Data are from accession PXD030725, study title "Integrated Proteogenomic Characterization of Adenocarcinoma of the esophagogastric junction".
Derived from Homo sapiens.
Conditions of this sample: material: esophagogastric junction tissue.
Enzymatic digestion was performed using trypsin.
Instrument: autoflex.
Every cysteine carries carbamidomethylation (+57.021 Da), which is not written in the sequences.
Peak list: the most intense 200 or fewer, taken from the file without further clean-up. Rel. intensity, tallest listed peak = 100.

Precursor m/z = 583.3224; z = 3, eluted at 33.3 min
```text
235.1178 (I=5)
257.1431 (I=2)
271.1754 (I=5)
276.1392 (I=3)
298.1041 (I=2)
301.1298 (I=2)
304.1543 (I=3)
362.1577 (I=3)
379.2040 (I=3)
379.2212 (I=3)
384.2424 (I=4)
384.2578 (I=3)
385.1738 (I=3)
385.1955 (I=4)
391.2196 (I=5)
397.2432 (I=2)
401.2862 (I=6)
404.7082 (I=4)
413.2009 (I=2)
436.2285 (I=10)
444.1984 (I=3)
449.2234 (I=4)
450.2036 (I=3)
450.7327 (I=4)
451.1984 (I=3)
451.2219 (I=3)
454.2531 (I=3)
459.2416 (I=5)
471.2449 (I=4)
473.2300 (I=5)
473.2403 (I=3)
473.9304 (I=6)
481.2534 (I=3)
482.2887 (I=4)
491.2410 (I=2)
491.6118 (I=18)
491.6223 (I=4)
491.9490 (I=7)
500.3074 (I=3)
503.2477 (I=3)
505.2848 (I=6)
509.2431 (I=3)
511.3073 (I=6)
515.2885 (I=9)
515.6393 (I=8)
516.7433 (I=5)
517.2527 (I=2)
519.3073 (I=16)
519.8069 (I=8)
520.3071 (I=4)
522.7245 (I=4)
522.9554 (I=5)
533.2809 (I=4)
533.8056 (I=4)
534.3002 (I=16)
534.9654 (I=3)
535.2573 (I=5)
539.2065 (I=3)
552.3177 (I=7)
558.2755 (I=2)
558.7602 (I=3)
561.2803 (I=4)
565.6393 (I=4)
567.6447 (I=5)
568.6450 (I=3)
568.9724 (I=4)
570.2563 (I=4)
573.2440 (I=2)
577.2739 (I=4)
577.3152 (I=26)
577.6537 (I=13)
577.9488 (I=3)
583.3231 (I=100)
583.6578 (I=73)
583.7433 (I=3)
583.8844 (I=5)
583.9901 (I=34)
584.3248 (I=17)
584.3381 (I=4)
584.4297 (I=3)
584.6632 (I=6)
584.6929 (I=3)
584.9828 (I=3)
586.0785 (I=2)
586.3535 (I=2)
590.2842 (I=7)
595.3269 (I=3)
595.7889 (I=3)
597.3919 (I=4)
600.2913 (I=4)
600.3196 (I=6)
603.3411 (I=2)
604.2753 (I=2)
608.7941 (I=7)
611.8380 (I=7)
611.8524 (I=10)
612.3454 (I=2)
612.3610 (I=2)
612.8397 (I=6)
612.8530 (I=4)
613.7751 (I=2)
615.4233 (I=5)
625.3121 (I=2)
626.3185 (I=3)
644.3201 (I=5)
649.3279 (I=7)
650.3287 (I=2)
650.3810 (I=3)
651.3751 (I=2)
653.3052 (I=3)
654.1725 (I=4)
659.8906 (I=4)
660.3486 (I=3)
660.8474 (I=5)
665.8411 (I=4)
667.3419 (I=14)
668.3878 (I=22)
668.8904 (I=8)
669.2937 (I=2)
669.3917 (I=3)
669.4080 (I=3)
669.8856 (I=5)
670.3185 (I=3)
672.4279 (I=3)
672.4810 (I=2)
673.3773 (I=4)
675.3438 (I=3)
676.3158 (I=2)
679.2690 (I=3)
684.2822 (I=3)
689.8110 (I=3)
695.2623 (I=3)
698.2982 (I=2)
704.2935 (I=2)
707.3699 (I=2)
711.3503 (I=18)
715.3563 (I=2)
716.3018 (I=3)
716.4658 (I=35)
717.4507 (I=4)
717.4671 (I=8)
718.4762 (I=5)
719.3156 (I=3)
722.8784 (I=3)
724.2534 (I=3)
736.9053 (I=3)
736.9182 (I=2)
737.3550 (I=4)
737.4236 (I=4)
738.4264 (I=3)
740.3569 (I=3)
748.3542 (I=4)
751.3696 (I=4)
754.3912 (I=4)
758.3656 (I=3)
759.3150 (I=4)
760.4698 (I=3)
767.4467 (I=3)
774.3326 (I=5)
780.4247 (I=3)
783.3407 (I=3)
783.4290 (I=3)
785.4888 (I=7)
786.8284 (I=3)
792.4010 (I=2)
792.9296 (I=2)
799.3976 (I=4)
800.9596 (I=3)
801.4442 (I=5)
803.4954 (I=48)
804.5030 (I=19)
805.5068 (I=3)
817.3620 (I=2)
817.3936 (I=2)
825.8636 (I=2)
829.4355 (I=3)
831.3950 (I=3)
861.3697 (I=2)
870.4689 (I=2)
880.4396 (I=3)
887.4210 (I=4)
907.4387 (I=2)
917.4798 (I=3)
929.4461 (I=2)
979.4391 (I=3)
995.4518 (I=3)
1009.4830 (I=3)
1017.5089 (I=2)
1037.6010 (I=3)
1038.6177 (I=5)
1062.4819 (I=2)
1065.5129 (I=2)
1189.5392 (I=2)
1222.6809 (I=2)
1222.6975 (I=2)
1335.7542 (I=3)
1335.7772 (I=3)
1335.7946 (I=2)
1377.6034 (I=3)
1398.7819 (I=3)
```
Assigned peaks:
y3+ +IIR	401.2862
y5+ +TI	615.4233
y6+ +T	716.4658
y7+ +S	803.4954
y9+ +PH	1037.6010
y9++	519.3073
y11+ +GQ	1222.6809
y11++	611.8524
y12+ +L	1335.7542
y12++	668.3878
y13++ +H	736.9182
y13+++	491.6118
y15++ +GA	800.9596
y15+++	534.3002
b3+ +FGA	276.1392
b4+ +H	413.2009
b7+ +LGQ	711.3503
b8++ +P	404.7082
b9++ +H	473.2403
b10++ +S	516.7433
y2-NH3+	271.1754
y3-NH3+	384.2578
y7-H2O+	785.4888
y11-NH3++	603.3411
y12-NH3++	659.8906
b11-H2O++	558.2755
b11-NH3++	558.7602
b12-H2O++	608.7941
b13-NH3++	665.8411
a4+	385.1955
precursor-H2O+++	577.3152
precursor+++	583.3231
int(HLGQ)	436.2285
y13+++ isotope	491.9490
y9++ isotope	519.8069
y9++ 2nd isotope	520.3071
precursor-H2O+++ isotope	577.6537
precursor+++ isotope	583.6578
precursor+++ 2nd isotope	583.9901
precursor+++ 3rd isotope	584.3248
y12++ isotope	668.8904
y12++ 2nd isotope	669.3917
y6+ isotope	717.4671
y6+ 2nd isotope	718.4762
y13++ isotope	737.4236
y7+ isotope	804.5030
y7+ 2nd isotope	805.5068
Candidate peptides:
* FGAHLGQPHSTTIIIR (0.99)
Mods: none
Calculated mass: 1746.9529 Da
Mass error: -4.3 ppm
Backbone bonds with an ion: 10 of 15
From protein: Integrin beta-4 (ITGB4, P16144)
Residues the ladder does not order: G2-A3, G6-Q7, T12-I13, I14-R16